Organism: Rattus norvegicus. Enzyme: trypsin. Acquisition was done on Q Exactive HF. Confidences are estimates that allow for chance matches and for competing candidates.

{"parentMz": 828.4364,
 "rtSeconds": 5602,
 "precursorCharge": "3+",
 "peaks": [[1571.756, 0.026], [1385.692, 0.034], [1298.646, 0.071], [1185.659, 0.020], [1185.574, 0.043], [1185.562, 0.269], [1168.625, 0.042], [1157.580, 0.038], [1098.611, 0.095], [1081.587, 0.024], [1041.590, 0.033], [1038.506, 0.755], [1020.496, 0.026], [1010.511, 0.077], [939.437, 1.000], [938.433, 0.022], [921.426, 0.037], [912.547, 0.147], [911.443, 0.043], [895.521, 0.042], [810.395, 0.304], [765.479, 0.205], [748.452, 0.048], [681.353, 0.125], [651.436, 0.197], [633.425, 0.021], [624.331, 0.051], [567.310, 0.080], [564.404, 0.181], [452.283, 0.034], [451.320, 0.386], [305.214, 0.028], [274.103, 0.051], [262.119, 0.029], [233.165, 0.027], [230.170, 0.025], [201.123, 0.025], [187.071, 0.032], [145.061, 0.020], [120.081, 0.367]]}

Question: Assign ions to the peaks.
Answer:
451.320 y(1) +K(+304.21)
564.404 y(2) +L
651.436 y(3) +S
765.479 y(4) +N
912.547 y(5) +F
1041.590 y(6) +E
1098.611 y(7) +G
452.283 b(1) +(+304.21)-F
567.310 b(2) +D
624.331 b(3) +G
681.353 b(4) +G
810.395 b(5) +E
939.437 b(6) +E
1038.506 b(7) +V
1185.574 b(8) +F
1385.692 b(10) +LS
1571.756 b(12) +GE
633.425 y(3)-H2O
748.452 y(4)-NH3
895.521 y(5)-NH3
1081.587 y(7)-NH3
1168.625 y(8)-NH3
921.426 b(6)-H2O
1020.496 b(7)-H2O
911.443 a(6)
1010.511 a(7)
1157.580 a(8)
145.061 SG internal
187.071 GE internal
201.123 LS internal
262.119 FN internal
274.103 SGE internal
120.081 imm(F)
305.214 cleaved tag

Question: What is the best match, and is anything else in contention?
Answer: (+304.21)-FDGGEEVFLSGEFNSLK(+304.21) [0.99]

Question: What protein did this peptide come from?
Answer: 2,4-dienoyl-CoA reductase [(3E)-enoyl-CoA-producing], mitochondrial (Decr1, Q64591), residues 299 to 315.